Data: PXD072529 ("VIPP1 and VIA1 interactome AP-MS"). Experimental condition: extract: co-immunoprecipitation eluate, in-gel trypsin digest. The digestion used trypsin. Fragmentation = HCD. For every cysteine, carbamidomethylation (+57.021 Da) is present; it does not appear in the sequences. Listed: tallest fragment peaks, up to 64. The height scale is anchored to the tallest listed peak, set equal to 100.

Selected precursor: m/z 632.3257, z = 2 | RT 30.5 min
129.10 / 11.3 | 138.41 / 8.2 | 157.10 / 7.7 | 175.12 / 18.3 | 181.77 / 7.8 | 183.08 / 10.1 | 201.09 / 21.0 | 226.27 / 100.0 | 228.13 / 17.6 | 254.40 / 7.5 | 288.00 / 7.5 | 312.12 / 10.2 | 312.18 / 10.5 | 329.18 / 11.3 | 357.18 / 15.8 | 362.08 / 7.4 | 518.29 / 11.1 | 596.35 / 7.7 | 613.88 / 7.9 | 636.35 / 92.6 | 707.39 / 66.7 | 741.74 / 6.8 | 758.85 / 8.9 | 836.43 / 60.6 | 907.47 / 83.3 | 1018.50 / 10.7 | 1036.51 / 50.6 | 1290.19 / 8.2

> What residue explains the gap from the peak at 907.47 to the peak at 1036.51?
The interval measures 129.04 and matches glutamate (E), residue mass 129.04.

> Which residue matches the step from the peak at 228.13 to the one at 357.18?
Subtraction gives 129.05, which matches the residue mass of glutamate (E) (129.04).

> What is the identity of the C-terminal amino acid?
Arginine [R].

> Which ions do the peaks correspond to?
{"y1 +R": 175.12, "y2 +H": 312.18, "y5 +PQV": 636.35, "y6 +A": 707.39, "y7 +E": 836.43, "y8 +A": 907.47, "y9 +E": 1036.51, "b3 +AGV": 228.13, "b4 +E": 357.18, "y9-H2O": 1018.50, "a4": 329.18, "int(GV-CO)": 129.10, "int(GV)": 157.10, "int(EA-H2O)": 183.08, "int(EA)": 201.09}

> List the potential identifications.
AGVEAEAPQVHR
Assignment confidence: 99%

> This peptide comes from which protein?
Small ribosomal subunit protein uS10 domain-containing protein (CHLRE_16g660150v5, A0A2K3CTK0, Chlamydomonas reinhardtii), residues 10 to 21.

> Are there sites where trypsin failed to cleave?
Count: 0.